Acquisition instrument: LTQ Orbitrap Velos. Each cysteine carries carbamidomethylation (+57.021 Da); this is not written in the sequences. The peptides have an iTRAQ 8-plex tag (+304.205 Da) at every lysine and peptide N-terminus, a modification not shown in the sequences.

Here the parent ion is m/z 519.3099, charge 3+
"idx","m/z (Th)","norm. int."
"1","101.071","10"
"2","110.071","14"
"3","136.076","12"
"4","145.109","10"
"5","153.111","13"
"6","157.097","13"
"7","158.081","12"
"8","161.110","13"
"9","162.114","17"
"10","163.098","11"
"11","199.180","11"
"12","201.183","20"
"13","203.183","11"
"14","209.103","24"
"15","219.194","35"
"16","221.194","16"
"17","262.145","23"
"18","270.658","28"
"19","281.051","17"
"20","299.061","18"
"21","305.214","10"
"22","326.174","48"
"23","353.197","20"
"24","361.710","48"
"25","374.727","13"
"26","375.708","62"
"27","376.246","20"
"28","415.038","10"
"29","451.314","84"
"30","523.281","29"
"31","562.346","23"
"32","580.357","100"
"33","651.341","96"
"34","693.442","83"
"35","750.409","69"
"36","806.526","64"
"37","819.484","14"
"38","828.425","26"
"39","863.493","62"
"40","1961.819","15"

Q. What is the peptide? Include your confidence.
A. AM[Oxidation]QVLIEK (99%)

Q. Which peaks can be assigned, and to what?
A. [(101.071, "immonium Q"), (305.214, "tag ion"), (376.246, "b1"), (451.314, "y1"), (523.281, "b2"), (562.346, "y2-H2O"), (580.357, "y2"), (651.341, "b3"), (693.442, "y3"), (750.409, "b4"), (806.526, "y4"), (863.493, "b5")]